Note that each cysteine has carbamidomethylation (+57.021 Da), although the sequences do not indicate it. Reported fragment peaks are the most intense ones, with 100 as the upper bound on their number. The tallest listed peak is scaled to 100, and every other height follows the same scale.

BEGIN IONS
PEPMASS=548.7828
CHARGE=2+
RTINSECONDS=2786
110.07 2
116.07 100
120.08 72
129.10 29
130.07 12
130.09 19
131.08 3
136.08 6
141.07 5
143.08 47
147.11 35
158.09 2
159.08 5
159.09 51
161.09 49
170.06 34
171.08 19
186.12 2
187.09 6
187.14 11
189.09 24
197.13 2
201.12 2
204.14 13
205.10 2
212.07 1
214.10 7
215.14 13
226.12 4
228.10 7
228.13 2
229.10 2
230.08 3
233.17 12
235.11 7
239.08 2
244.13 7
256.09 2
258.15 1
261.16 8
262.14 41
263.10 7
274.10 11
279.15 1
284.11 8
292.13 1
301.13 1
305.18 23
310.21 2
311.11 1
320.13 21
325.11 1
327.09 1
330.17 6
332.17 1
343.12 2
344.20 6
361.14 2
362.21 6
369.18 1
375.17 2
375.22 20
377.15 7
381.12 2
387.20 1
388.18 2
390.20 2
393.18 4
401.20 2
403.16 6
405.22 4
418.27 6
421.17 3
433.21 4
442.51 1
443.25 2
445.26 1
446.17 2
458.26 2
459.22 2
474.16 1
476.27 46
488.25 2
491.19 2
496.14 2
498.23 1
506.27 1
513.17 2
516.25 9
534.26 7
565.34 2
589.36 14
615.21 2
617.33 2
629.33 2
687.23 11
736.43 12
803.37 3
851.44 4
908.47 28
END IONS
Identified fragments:
147.11  y1 +K
262.14  y2 +D
375.22  y3 +L
476.27  y4 +T
589.36  y5 +I
736.43  y6 +F
908.47  y8 +GD
189.09  b2 +ST
361.14  b4 +GD
129.10  y1-H2O
130.09  y1-NH3
244.13  y2-H2O
458.26  y4-H2O
171.08  b2-H2O
228.10  b3-H2O
343.12  b4-H2O
161.09  a2
131.08  int. TG-CO
141.07  int. TG-H2O
159.08  int. TG
187.14  int. IT-CO
197.13  int. IT-H2O
215.14  int. IT
233.17  int. FI-CO
235.11  int. DF-CO
256.09  int. TGD-H2O
261.16  int. FI
263.10  int. DF
274.10  int. TGD
320.13  int. GDF
330.17  int. TLD
344.20  int. FIT-H2O
362.21  int. FIT
421.17  int. TGDF
433.21  int. GDFI
120.08  imm F
Possible identities:
  STGDFITLDK (high)
Mods: none
Formula: C48H77N11O18
Intensity explained: 56%
Cleavages seen: 7 of 9
Order not fixed by the main ion series: S1-T2, G3-D4

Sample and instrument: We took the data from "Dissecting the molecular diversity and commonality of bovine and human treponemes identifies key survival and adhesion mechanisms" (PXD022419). The sample: organism: Treponema sp. T19; material: cell pellet. For digestion, trypsin was used. Data acquired on Q Exactive.